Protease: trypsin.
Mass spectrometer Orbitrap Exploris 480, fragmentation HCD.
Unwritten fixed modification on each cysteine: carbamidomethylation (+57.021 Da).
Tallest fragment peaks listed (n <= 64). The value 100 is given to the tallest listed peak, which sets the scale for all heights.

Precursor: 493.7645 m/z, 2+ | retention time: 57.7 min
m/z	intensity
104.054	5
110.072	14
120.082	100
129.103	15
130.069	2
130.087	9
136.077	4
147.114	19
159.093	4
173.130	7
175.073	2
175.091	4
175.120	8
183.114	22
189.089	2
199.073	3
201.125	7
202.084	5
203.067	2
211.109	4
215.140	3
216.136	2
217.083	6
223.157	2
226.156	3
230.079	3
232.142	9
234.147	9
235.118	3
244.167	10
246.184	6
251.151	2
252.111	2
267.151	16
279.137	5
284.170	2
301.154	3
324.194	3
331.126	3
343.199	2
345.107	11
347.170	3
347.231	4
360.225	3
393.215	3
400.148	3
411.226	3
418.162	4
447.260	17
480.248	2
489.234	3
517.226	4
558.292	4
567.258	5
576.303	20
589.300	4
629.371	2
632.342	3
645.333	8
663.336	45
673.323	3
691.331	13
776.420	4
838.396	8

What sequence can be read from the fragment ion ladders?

The neutral mass of the precursor (m/z 493.7645, 2+) is 985.514 Da.

The y-ion series, read from the C-terminus, with a start of 19.018 (water plus a proton):
y1 147.114: +128.096 = K
y2 246.184: +99.070 = V
y3 360.225: +114.041 = N
y4 447.260: +87.035 = S
y5 576.303: +129.043 = E
y6 663.336: +87.033 = S
y7 776.420: +113.084 = L/I
From the final y ion to the full peptide (MH+): 210.10 = an unassigned stretch

b series from the N-terminal end, starting value H+ (1.007):
b ion 211.109: +210.102 = an unassigned stretch
b ion 324.194: +113.085 = L/I
b ion 411.226: +87.032 = S

These steps get as far as [210.102]LSESNVK, leaving the gaps open. L is written for L/I.

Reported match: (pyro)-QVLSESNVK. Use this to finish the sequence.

The gap of 210.102 is (pyro)-QV, calculated 210.100.
Peptide mass: 985.508 Da (calculated).

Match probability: 0.99
What each peak is:
129.103 → y1-H2O
130.087 → y1-NH3
147.114 → y1
183.114 → a2
211.109 → b2
246.184 → y2
301.154 → internal SNV
324.194 → b3
331.126 → internal ESN
343.199 → y3-NH3
360.225 → y3
393.215 → b4-H2O
411.226 → b4
418.162 → internal SESN
447.260 → y4
558.292 → y5-H2O
576.303 → y5
663.336 → y6
776.420 → y7